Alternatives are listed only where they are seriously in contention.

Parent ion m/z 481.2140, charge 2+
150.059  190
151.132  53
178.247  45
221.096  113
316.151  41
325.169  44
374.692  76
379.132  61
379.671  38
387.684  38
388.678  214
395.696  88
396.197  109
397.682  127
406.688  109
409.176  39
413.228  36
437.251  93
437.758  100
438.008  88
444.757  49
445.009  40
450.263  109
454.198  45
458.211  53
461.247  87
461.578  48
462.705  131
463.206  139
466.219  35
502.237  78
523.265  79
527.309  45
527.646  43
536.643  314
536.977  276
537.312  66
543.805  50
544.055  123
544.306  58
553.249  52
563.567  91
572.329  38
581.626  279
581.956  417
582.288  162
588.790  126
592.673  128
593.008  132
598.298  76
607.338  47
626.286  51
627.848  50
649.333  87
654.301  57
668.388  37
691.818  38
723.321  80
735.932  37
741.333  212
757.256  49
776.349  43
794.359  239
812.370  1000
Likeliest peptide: WAHASTSAM (99%)
Molecular formula: C41H60N12O13S
Mass error: +1.1 ppm
Matched intensity: 32%
Bond coverage: 5 of 8
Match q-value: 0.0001
Organism: Homo sapiens
Precursor neutral mass: 960.413 Da
Residues whose order the peaks leave open: W1-A4
Ion assignments: 812.370: b8; 794.359: b8-18; 741.333: b7; 150.059: y1; 397.682: b8-18^2; 221.096: y2; 406.688: b8^2; 723.321: b7-18; 654.301: b6; 553.249: b5; 409.176: y4; 466.219: b4

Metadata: The sample is from Homo sapiens. Recorded for this sample: material: CD34-enriched hematopoietic progenitor cells from mobilized blood; clinical group: benign (no hematological malignancy); extract: HLA class I peptides (W6/32 immunoaffinity); method: nano-LC-MS/MS, Orbitrap Fusion Lumos, CID, positive. Prep note: protease digestion skipped. Fragmentation = CID.